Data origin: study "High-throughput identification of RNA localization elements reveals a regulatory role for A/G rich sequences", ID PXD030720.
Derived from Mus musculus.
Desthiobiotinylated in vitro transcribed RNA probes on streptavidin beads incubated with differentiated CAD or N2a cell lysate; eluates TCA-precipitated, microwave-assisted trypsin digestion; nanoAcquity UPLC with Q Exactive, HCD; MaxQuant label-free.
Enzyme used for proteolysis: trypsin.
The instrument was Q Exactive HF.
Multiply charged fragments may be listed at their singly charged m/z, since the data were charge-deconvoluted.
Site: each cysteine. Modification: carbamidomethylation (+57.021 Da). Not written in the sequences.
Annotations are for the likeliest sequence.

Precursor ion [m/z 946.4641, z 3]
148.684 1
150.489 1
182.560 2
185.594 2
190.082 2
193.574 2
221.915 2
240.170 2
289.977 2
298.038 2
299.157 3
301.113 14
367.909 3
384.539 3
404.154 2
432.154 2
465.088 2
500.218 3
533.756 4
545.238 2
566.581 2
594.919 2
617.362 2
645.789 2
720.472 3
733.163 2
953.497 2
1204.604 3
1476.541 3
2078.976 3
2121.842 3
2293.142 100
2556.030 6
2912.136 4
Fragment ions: {"617.362": "y5", "2293.142": "y21", "301.113": "b3 +DGQ", "432.154": "b4 +M", "545.238": "b5 +L"}
Call: DGQMLPGEDEPLHALVTANTMENVKK (0.60)